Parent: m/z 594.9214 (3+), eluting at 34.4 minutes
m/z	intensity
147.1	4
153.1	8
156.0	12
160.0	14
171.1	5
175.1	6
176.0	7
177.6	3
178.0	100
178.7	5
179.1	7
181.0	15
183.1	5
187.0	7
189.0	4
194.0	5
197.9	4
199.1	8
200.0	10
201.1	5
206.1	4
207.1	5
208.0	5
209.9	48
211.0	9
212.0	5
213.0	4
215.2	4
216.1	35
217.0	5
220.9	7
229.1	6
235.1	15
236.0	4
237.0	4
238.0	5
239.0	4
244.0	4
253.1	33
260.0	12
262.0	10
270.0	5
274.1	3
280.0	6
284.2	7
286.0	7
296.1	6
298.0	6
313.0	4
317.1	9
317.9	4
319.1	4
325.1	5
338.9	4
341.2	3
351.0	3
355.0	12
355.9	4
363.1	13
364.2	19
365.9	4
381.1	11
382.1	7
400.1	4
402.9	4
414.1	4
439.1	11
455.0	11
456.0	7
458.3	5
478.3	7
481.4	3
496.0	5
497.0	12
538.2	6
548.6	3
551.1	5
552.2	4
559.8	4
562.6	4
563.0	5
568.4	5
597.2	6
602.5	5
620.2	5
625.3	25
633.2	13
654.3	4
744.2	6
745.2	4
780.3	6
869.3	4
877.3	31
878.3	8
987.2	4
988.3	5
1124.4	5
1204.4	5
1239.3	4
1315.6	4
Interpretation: SQTNLDSC(+57.02)PFHDQPH
Match probability: 99%
Modified residues: carbamidomethylation on C8 | Error: -0.2 ppm | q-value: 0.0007 | Termini: one end was not made by the enzyme | Residues the ladder does not order: S1-Q2, N4-L5, S7-C8, H11-D12
Assigned peaks:
156.0: y1
199.1: b2-NH3
216.1: b2
235.1: y2-H2O
253.1: y2
317.1: b3
363.1: y3-H2O
364.2: y3-NH3
381.1: y3
439.1: y7^2+
620.2: y10^2+
633.2: y5
780.3: y6
877.3: y7
878.3: y7 isotope
1124.4: y9

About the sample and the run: Proteolysis: trypsin. Peptides were fragmented with HCD. The fragment scans are low resolution (about ±0.5 m/z).